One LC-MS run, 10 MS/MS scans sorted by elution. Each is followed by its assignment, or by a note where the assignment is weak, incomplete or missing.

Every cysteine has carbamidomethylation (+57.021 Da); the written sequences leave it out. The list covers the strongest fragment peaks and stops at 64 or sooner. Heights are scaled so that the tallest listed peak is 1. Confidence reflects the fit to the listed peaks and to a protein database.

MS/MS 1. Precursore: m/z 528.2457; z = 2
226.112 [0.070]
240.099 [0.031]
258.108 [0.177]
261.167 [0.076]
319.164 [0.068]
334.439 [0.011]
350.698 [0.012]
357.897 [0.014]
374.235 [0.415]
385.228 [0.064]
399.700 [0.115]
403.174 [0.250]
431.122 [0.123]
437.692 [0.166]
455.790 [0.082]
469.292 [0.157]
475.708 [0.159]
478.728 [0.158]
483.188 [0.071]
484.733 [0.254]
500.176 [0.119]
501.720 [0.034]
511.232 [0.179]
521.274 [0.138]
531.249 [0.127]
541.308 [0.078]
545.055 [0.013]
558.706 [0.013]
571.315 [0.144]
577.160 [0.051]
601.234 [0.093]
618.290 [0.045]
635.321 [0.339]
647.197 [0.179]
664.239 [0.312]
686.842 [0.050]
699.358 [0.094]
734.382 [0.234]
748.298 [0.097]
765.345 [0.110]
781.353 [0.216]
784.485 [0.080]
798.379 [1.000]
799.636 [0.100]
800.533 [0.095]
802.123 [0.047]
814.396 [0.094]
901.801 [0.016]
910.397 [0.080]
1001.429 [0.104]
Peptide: EQYNM(+15.99)LGGK (80%)
Fragment assignments:
226.112 [0.070] (?)
240.099 [0.031] (b2-H2O)
258.108 [0.177] (b2)
261.167 [0.076] (?)
319.164 [0.068] (?)
334.439 [0.011] (?)
350.698 [0.012] (?)
357.897 [0.014] (?)
374.235 [0.415] (y4)
385.228 [0.064] (?)
399.700 [0.115] (y7++)
403.174 [0.250] (?)
431.122 [0.123] (?)
437.692 [0.166] (?)
455.790 [0.082] (?)
469.292 [0.157] (?)
475.708 [0.159] (?)
478.728 [0.158] (?)
483.188 [0.071] (?)
484.733 [0.254] (?)
500.176 [0.119] (?)
501.720 [0.034] (?)
511.232 [0.179] (?)
521.274 [0.138] (y5)
531.249 [0.127] (?)
541.308 [0.078] (?)
545.055 [0.013] (?)
558.706 [0.013] (?)
571.315 [0.144] (y6-CH4SO)
577.160 [0.051] (?)
601.234 [0.093] (?)
618.290 [0.045] (y6-NH3)
635.321 [0.339] (y6)
647.197 [0.179] (?)
664.239 [0.312] (b5-H2O)
686.842 [0.050] (?)
699.358 [0.094] (?)
734.382 [0.234] (y7-CH4SO)
748.298 [0.097] (?)
765.345 [0.110] (?)
781.353 [0.216] (y7-NH3)
784.485 [0.080] (?)
798.379 [1.000] (y7)
799.636 [0.100] (?)
800.533 [0.095] (?)
802.123 [0.047] (?)
814.396 [0.094] (?)
901.801 [0.016] (?)
910.397 [0.080] (?)
1001.429 [0.104] (?)

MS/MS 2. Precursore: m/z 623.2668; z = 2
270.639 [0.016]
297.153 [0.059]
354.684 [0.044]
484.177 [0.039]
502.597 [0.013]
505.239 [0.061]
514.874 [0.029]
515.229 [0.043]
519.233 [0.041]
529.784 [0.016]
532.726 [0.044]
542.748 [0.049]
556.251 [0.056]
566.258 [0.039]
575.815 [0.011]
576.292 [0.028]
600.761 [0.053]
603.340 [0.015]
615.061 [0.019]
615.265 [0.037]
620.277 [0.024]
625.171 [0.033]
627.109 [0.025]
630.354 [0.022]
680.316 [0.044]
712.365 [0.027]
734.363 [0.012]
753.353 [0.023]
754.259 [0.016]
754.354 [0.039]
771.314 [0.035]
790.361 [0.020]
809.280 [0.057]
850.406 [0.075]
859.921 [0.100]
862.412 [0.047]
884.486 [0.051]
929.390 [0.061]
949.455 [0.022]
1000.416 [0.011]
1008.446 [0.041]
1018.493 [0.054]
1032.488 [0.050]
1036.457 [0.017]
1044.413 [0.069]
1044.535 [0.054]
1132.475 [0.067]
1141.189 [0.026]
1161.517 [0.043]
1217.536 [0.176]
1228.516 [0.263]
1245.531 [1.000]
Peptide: unassigned

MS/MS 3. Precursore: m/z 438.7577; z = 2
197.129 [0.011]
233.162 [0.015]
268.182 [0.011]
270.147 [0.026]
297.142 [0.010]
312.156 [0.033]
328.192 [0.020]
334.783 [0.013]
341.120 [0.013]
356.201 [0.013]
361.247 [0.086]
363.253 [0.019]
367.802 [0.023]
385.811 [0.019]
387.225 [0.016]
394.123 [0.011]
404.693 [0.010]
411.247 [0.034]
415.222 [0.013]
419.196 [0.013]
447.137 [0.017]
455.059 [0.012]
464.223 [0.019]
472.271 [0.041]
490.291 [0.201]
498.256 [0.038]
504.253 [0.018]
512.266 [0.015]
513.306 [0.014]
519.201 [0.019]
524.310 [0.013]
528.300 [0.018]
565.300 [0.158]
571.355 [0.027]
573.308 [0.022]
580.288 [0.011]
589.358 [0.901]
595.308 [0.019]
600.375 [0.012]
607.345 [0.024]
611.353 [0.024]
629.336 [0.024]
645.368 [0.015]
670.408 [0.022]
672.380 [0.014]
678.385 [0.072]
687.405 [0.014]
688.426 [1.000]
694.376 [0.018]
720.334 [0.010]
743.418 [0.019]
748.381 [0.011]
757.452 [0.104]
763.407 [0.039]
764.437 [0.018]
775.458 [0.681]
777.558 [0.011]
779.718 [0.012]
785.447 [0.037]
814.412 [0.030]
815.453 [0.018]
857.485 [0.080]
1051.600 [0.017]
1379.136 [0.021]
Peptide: TSVVETLK (95%)
Fragment assignments:
197.129 [0.011] (?)
233.162 [0.015] (?)
268.182 [0.011] (?)
270.147 [0.026] (b3-H2O)
297.142 [0.010] (?)
312.156 [0.033] (?)
328.192 [0.020] (?)
334.783 [0.013] (?)
341.120 [0.013] (?)
356.201 [0.013] (?)
361.247 [0.086] (y3)
363.253 [0.019] (?)
367.802 [0.023] (?)
385.811 [0.019] (?)
387.225 [0.016] (b4)
394.123 [0.011] (?)
404.693 [0.010] (?)
411.247 [0.034] (?)
415.222 [0.013] (int(SVVE))
419.196 [0.013] (?)
447.137 [0.017] (?)
455.059 [0.012] (?)
464.223 [0.019] (?)
472.271 [0.041] (?)
490.291 [0.201] (y4)
498.256 [0.038] (b5-H2O)
504.253 [0.018] (?)
512.266 [0.015] (?)
513.306 [0.014] (?)
519.201 [0.019] (?)
524.310 [0.013] (?)
528.300 [0.018] (?)
565.300 [0.158] (?)
571.355 [0.027] (?)
573.308 [0.022] (?)
580.288 [0.011] (?)
589.358 [0.901] (y5)
595.308 [0.019] (?)
600.375 [0.012] (?)
607.345 [0.024] (?)
611.353 [0.024] (?)
629.336 [0.024] (?)
645.368 [0.015] (?)
670.408 [0.022] (?)
672.380 [0.014] (?)
678.385 [0.072] (?)
687.405 [0.014] (?)
688.426 [1.000] (y6)
694.376 [0.018] (?)
720.334 [0.010] (?)
743.418 [0.019] (?)
748.381 [0.011] (?)
757.452 [0.104] (y7-H2O)
763.407 [0.039] (?)
764.437 [0.018] (?)
775.458 [0.681] (y7)
777.558 [0.011] (?)
779.718 [0.012] (?)
785.447 [0.037] (?)
814.412 [0.030] (?)
815.453 [0.018] (?)
857.485 [0.080] (?)
1051.600 [0.017] (?)
1379.136 [0.021] (?)

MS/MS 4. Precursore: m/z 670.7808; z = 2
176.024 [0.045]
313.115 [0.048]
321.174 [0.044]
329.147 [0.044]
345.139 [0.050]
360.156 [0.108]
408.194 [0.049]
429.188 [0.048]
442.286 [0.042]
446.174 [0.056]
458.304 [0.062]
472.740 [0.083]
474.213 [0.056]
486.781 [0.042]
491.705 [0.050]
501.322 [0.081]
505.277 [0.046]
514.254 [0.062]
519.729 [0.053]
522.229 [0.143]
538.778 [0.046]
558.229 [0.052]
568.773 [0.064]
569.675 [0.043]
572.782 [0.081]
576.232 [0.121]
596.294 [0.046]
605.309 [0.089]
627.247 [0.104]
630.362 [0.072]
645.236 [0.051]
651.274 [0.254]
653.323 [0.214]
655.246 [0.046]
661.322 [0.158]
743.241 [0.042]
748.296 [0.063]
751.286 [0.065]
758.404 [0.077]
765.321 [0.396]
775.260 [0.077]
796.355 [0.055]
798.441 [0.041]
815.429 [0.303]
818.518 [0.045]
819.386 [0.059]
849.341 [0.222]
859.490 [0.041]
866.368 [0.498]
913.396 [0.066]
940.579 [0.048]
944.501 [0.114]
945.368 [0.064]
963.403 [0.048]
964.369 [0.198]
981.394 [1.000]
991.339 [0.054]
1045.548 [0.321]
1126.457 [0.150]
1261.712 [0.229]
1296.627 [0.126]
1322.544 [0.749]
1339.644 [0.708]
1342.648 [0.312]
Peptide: no confident match

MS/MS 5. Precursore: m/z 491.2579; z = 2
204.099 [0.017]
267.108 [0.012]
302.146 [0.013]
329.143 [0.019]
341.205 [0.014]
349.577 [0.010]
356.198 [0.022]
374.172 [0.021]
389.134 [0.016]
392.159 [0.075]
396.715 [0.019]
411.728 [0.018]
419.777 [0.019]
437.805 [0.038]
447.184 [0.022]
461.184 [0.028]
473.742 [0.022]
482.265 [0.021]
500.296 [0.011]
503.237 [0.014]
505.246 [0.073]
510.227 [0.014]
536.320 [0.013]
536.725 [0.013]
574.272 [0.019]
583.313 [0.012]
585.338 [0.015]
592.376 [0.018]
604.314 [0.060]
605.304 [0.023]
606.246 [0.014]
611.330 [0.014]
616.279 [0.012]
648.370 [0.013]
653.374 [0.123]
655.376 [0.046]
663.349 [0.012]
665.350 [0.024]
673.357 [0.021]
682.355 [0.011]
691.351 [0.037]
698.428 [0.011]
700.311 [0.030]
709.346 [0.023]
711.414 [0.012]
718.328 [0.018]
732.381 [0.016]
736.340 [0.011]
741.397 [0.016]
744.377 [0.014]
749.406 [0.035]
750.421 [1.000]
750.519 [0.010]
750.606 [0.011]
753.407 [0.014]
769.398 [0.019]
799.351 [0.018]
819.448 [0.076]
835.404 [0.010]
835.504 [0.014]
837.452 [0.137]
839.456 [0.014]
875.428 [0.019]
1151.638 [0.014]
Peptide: no confident match

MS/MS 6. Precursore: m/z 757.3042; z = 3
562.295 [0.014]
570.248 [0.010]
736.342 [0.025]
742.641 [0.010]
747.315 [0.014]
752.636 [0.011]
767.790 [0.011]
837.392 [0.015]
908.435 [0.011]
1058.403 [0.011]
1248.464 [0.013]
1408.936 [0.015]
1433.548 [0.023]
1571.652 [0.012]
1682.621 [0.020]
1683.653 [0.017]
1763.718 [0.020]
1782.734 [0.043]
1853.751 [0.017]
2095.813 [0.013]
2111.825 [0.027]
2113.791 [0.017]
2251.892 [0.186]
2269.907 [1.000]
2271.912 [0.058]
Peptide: unassigned

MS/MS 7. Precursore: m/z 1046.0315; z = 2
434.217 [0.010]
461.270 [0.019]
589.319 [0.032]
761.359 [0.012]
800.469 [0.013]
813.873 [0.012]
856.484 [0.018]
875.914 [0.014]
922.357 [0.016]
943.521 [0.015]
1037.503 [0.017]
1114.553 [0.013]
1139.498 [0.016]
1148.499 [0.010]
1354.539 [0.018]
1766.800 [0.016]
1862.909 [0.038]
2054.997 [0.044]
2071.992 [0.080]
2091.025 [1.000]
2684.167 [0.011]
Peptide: VEISTGSSTDGNSGPIQLSGGK (90%)
Fragment assignments:
434.217 [0.010] (?)
461.270 [0.019] (y5)
589.319 [0.032] (y6)
761.359 [0.012] (b8)
800.469 [0.013] (?)
813.873 [0.012] (?)
856.484 [0.018] (y9)
875.914 [0.014] (?)
922.357 [0.016] (?)
943.521 [0.015] (y10)
1037.503 [0.017] (prec-NH3++)
1114.553 [0.013] (?)
1139.498 [0.016] (?)
1148.499 [0.010] (b12)
1354.539 [0.018] (?)
1766.800 [0.016] (?)
1862.909 [0.038] (y20)
2054.997 [0.044] (?)
2071.992 [0.080] (?)
2091.025 [1.000] (?)
2684.167 [0.011] (?)

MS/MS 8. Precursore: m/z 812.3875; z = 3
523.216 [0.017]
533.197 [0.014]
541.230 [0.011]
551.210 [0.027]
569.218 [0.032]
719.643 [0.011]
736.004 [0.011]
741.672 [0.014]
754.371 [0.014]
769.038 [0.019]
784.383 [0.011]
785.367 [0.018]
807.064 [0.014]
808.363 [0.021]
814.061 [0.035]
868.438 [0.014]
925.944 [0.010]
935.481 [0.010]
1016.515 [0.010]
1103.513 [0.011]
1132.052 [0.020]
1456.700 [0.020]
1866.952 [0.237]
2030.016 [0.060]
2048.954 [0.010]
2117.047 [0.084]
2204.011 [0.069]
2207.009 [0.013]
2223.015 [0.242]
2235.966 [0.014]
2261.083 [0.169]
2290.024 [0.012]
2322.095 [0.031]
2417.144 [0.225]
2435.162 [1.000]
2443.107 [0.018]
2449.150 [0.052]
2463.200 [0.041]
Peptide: no confident match

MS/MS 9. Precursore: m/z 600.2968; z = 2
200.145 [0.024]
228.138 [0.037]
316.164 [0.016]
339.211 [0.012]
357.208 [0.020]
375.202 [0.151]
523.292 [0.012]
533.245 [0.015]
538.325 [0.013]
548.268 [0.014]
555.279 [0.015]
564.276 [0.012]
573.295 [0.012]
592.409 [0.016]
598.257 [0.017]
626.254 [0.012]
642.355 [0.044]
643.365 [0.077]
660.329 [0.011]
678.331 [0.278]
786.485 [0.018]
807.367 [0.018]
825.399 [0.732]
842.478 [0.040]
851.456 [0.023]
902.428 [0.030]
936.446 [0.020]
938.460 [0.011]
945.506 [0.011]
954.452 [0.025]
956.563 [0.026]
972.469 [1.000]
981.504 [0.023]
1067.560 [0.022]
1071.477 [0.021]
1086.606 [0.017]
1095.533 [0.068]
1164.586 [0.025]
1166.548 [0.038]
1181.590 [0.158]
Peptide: NLFFSTDLDK (85%)
Fragment assignments:
200.145 [0.024] (?)
228.138 [0.037] (b2)
316.164 [0.016] (?)
339.211 [0.012] (?)
357.208 [0.020] (?)
375.202 [0.151] (b3)
523.292 [0.012] (?)
533.245 [0.015] (?)
538.325 [0.013] (?)
548.268 [0.014] (?)
555.279 [0.015] (?)
564.276 [0.012] (?)
573.295 [0.012] (y5-H2O)
592.409 [0.016] (?)
598.257 [0.017] (?)
626.254 [0.012] (?)
642.355 [0.044] (?)
643.365 [0.077] (?)
660.329 [0.011] (?)
678.331 [0.278] (y6)
786.485 [0.018] (?)
807.367 [0.018] (b7-H2O)
825.399 [0.732] (y7)
842.478 [0.040] (?)
851.456 [0.023] (?)
902.428 [0.030] (?)
936.446 [0.020] (?)
938.460 [0.011] (b8)
945.506 [0.011] (?)
954.452 [0.025] (y8-H2O)
956.563 [0.026] (?)
972.469 [1.000] (y8)
981.504 [0.023] (?)
1067.560 [0.022] (?)
1071.477 [0.021] (?)
1086.606 [0.017] (?)
1095.533 [0.068] (?)
1164.586 [0.025] (?)
1166.548 [0.038] (?)
1181.590 [0.158] (?)

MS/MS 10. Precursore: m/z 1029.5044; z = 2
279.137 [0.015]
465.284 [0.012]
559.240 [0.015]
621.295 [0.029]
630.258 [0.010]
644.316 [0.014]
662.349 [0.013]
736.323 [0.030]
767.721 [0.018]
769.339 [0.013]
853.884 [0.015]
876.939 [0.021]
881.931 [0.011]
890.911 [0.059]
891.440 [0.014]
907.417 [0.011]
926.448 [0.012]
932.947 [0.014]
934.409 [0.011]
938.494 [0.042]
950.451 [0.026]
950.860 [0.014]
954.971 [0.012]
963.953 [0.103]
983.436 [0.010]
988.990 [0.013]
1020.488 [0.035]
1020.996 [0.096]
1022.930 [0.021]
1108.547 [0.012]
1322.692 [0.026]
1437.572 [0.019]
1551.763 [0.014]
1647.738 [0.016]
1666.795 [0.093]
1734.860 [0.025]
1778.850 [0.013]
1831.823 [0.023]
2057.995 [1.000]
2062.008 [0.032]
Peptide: unknown

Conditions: The sample under study is from Phytophthora nicotianae. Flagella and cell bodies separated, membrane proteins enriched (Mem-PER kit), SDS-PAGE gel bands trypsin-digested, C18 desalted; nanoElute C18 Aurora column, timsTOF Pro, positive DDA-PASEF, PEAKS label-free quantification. Recorded for this sample: material: zoospore cell body membrane fraction; time: zoospore stage; medium: V8 liquid medium, then 2% water agar for 7 days, zoospores released in water; extract: membrane-enriched (Mem-PER), SDS-PAGE gel band in-gel tryptic digest. The sample was digested using trypsin. The peptides were measured on timsTOF Pro.